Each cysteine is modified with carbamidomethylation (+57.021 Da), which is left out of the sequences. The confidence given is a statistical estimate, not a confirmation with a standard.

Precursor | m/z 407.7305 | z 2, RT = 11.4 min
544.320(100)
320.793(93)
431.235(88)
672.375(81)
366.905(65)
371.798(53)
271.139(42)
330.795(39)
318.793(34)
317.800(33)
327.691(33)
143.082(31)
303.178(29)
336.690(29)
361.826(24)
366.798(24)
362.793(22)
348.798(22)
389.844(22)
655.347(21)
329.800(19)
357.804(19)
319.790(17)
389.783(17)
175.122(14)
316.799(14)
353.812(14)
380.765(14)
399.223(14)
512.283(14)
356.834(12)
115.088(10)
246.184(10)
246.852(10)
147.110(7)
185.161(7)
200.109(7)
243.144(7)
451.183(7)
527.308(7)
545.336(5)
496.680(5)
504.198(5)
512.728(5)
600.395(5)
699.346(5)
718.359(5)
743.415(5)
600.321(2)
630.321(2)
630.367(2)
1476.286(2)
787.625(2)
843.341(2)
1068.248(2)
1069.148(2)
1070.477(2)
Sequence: AAQLQQR (high, 99%)
Calculated mass: 813.4457 Da; Mass error: +0.9 ppm; Explained intensity: 40%; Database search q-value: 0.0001; Species: Actinidia chinensis
Annotation:
544.320(100) = y4
320.793(93) = ?
431.235(88) = y3
672.375(81) = y5
366.905(65) = ?
371.798(53) = ?
271.139(42) = b3
330.795(39) = ?
318.793(34) = ?
317.800(33) = ?
327.691(33) = ?
143.082(31) = b2
303.178(29) = y2
336.690(29) = y5(2+)
361.826(24) = ?
366.798(24) = ?
362.793(22) = ?
348.798(22) = ?
389.844(22) = ?
655.347(21) = y5-17
329.800(19) = ?
357.804(19) = ?
319.790(17) = ?
389.783(17) = ?
175.122(14) = ?
316.799(14) = ?
353.812(14) = ?
380.765(14) = ?
399.223(14) = precursor-17(2+)
512.283(14) = b5
356.834(12) = ?
115.088(10) = a2
246.184(10) = ?
246.852(10) = ?
147.110(7) = ?
185.161(7) = ?
200.109(7) = ?
243.144(7) = a3
451.183(7) = ?
527.308(7) = ?
545.336(5) = ?
496.680(5) = ?
504.198(5) = ?
512.728(5) = ?
600.395(5) = ?
699.346(5) = ?
718.359(5) = ?
743.415(5) = y6
600.321(2) = ?
630.321(2) = ?
630.367(2) = ?
1476.286(2) = ?
787.625(2) = ?
843.341(2) = ?
1068.248(2) = ?
1069.148(2) = ?
1070.477(2) = ?

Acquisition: The biological material was derived from Actinidia chinensis. Digestion of the proteins employed trypsin. MS used: TripleTOF 6600.